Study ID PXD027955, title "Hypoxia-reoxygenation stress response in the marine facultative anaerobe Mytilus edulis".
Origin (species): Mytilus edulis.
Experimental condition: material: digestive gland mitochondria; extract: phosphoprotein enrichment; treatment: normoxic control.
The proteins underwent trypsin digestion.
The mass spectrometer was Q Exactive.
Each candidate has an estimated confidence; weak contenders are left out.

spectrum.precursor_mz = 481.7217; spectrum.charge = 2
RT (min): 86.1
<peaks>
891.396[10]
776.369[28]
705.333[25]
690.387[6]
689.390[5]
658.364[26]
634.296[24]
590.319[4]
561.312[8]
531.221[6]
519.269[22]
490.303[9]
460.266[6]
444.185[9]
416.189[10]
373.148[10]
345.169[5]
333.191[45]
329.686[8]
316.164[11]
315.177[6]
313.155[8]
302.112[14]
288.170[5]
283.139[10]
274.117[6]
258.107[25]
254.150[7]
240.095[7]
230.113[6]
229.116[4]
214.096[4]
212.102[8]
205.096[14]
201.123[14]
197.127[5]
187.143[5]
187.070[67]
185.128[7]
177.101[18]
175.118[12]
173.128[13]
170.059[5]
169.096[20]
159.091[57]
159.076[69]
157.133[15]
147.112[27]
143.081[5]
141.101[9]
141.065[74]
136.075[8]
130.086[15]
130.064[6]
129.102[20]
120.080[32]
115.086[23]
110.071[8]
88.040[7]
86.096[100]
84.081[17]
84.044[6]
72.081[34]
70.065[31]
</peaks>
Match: ADAADWWK
Est. probability: 0.99
PTMs: none | Monoisotopic mass: 961.4294 Da | Mass error: -0.6 ppm | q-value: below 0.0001 | Protein: E3 ubiquitin-protein ligase CBL (MEDL_9539, A0A8S3QIL2) | Species: Mytilus edulis | Measured neutral mass: 961.429 Da | Order not fixed by the main ion series: none
Marked peaks: Imm-K-NH3 84.081 | Imm-D 88.040 | y1-H2O 129.102 | y1-NH3 130.086 | y1 147.112 | a2 159.076 | Imm-W 159.091 | b2 187.070 | a3 230.113 | b3-H2O 240.095 | b3 258.107 | y2-NH3 316.164 | y2 333.191 | int ADW 373.148 | int AADW 444.185 | y3 519.269 | y4 634.296 | y5 705.333 | y6 776.369 | y7 891.396